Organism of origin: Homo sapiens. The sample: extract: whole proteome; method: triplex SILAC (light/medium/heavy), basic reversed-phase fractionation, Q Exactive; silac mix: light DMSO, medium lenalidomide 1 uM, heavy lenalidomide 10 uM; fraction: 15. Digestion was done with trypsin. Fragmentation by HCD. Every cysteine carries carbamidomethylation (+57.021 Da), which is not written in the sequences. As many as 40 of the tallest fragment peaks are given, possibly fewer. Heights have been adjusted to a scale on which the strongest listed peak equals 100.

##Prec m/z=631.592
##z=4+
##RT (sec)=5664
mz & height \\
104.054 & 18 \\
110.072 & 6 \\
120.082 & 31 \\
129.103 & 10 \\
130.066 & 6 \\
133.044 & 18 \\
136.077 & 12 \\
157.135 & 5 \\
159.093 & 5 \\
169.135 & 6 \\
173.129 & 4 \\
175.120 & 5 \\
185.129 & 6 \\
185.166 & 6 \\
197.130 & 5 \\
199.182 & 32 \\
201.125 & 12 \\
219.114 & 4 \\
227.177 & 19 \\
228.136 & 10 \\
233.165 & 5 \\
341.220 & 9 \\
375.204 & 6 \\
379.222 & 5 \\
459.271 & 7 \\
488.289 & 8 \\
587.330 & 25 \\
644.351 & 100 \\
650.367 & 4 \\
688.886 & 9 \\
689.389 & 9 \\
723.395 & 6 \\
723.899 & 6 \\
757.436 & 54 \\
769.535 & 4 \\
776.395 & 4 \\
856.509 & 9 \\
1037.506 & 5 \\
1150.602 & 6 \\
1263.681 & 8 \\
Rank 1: IINFIKFDTGNLCMVIGGANLGR (prob. 99%)
Modifications: only the fixed ones; Formula: C112H183N31O31S2; Explained intensity: 75%; Protein match: Small ribosomal subunit protein eS4, Y isoform 1 (RPS4Y1, P22090); Residues: 169-191; Protein's organism: Homo sapiens; Measured neutral mass: 2522.339 Da; Residues the ladder does not order: I5-N11, C13-M14, G18-A19, N20-G22
Matched peaks: [(175.120, "y1"), (459.271, "y4"), (587.330, "y6"), (644.351, "y7"), (757.436, "y8"), (379.222, "y8^2"), (856.509, "y9"), (227.177, "b2"), (341.220, "b3"), (488.289, "b4"), (1263.681, "b11"), (688.886, "b12^2"), (199.182, "a2"), (228.136, "int. IN"), (375.204, "int. INF"), (104.054, "imm M"), (120.082, "imm F"), (133.044, "imm C(cam)"), (689.389, "b12^2+i")]